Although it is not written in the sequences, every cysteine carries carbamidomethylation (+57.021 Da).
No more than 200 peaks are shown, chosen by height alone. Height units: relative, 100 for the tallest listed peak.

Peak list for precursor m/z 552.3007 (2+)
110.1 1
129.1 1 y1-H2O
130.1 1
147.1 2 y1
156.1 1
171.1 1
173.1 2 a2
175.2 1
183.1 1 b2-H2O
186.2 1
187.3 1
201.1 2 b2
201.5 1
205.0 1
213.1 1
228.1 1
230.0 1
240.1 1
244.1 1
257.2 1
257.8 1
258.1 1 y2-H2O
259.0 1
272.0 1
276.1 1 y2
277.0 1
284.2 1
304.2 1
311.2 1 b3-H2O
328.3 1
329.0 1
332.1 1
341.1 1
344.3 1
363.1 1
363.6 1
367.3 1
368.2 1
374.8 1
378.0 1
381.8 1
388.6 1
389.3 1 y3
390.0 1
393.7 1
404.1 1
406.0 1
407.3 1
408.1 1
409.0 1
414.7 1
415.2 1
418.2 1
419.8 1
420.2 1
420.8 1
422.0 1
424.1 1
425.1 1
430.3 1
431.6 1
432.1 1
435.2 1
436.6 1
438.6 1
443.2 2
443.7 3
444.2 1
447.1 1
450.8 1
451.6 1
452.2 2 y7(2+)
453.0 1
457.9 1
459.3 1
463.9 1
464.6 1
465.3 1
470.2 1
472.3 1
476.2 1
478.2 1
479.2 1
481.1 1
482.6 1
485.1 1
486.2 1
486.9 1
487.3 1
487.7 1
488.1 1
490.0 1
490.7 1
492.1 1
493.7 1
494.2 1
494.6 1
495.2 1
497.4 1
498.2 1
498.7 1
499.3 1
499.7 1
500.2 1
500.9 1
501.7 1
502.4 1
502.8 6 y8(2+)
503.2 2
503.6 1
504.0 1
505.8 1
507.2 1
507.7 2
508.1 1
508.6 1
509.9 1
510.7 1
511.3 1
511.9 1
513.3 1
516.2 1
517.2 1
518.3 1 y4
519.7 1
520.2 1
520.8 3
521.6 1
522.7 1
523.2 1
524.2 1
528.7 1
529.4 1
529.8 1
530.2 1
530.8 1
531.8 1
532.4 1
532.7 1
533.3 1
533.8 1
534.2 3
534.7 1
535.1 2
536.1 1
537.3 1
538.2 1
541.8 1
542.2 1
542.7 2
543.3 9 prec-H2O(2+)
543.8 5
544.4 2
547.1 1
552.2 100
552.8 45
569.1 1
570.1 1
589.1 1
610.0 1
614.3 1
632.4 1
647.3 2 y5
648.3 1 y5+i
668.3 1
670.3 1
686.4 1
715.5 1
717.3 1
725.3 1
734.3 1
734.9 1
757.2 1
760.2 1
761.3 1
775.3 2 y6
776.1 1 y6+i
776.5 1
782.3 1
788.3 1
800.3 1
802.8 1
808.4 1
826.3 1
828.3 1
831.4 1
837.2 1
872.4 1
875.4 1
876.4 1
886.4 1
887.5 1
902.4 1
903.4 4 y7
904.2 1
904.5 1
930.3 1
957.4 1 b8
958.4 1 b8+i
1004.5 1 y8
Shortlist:
#1 VTQKEELEK	almost certain
Modifications: none; Formula: C47H82N12O18; Monoisotopic mass: 1102.5870 Da; Precursor mass error: -0.1 ppm; Intensity explained: 13%; Bond coverage: 8 of 8; Protein match: Transcription factor MafG (Mafg, O54790); Protein positions: 73-81; Organism: Mus musculus

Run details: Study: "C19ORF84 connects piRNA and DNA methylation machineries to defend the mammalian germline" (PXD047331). Biological source: Mus musculus. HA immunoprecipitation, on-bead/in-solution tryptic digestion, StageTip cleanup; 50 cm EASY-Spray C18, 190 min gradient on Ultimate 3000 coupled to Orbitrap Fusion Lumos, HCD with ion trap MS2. Protease: trypsin. The measurements used Orbitrap Fusion Lumos as the mass spectrometer and HCD for fragmentation. Expect fragment mass errors of up to 0.5 m/z.